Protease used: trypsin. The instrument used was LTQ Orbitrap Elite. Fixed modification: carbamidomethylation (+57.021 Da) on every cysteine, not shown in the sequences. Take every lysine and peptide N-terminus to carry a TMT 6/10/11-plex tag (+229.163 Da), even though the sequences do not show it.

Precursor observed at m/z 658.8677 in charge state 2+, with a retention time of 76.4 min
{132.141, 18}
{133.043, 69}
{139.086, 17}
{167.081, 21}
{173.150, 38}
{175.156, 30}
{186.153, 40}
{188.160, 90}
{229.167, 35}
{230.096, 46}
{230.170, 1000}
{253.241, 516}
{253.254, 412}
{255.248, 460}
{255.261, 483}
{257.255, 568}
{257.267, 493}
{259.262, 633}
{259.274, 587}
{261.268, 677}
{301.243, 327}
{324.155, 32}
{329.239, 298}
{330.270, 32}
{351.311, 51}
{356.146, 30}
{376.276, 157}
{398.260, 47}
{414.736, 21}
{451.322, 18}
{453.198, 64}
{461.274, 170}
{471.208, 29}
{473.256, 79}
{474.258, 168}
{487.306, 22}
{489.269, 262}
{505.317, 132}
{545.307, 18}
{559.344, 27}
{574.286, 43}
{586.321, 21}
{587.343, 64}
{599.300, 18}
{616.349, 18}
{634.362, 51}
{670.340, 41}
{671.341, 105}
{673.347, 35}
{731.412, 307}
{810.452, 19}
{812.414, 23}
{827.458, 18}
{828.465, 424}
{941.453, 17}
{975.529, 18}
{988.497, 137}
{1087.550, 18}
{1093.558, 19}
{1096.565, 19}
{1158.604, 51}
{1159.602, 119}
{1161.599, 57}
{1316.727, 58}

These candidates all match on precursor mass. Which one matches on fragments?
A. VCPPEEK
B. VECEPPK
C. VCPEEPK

Best fit: A

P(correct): 99%
Matched peaks: 230.170 = tag ion, 828.465 = y5, 301.243 = a1, 731.412 = y4, 329.239 = b1, 489.269 = b2, 461.274 = a2, 376.276 = y1, 988.497 = y6, 505.317 = y2, 133.043 = imm C(cam), 453.198 = int. PPEE, 1316.727 = p, 634.362 = y3, 324.155 = int. PPE, 356.146 = int. PEE, 812.414 = b5, 487.306 = y2-H2O, 586.321 = b3, 414.736 = y5^2, 810.452 = y5-H2O, 616.349 = y3-H2O, 941.453 = b6